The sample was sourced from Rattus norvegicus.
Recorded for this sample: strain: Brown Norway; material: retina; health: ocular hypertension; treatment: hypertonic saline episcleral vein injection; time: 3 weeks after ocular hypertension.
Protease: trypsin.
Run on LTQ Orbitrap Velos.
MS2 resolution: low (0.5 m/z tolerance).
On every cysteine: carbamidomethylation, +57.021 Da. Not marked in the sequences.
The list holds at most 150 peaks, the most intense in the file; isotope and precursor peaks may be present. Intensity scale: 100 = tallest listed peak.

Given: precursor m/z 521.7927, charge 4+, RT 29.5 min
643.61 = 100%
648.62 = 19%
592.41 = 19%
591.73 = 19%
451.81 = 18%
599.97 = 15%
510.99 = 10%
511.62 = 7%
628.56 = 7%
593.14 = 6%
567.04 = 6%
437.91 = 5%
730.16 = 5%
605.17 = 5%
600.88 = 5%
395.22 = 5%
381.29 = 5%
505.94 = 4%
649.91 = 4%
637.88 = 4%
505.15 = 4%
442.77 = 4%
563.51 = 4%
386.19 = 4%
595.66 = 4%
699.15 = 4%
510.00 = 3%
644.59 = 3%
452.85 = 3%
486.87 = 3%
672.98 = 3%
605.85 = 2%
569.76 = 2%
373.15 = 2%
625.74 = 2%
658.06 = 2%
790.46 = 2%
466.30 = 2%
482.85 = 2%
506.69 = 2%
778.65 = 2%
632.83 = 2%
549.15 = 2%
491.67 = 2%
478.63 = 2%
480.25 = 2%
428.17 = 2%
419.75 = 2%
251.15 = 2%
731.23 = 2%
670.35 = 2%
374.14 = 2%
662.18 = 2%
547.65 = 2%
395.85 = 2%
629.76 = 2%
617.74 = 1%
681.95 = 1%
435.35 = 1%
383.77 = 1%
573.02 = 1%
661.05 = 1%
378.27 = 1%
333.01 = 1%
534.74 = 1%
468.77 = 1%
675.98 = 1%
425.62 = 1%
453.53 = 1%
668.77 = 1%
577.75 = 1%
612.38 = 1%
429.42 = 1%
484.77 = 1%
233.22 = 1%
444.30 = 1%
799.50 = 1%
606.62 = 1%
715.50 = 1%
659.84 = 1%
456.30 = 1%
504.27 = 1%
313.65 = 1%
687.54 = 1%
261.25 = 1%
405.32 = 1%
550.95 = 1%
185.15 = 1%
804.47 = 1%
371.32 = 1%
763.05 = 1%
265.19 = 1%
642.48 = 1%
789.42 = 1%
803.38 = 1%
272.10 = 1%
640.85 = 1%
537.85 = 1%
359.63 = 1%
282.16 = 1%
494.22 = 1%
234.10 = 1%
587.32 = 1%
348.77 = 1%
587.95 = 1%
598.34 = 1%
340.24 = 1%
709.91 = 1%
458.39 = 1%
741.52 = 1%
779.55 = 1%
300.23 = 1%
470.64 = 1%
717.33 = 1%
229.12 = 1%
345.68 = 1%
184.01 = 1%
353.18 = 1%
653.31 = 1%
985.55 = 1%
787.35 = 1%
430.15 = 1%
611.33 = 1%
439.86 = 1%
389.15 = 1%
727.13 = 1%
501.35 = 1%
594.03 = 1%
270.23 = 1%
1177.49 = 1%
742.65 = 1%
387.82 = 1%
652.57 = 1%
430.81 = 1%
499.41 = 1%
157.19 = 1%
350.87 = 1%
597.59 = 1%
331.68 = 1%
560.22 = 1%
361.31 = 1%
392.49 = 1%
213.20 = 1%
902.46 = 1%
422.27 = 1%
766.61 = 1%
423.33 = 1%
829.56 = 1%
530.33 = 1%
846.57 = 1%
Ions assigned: 505.94: y10^2+, 563.51: y11^2+, 591.73: y12^2+, 648.62: y13^2+, 730.16: y14^2+, 605.17: y17^3+, 643.61: y18^3+, 451.81: b8^2+
Suggested sequence: GVDRTPYLGDVAVVVNPGKK, high, 99%
Formula: C93H154N26O28
Calculated mass: 2083.1426 Da
Share of listed intensity explained: 41%
Bonds covered: 7 of 19
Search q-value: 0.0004
Observed mass: 2083.142 Da
Residues whose order the peaks leave open: G1-V2, R4-P6, V11-K20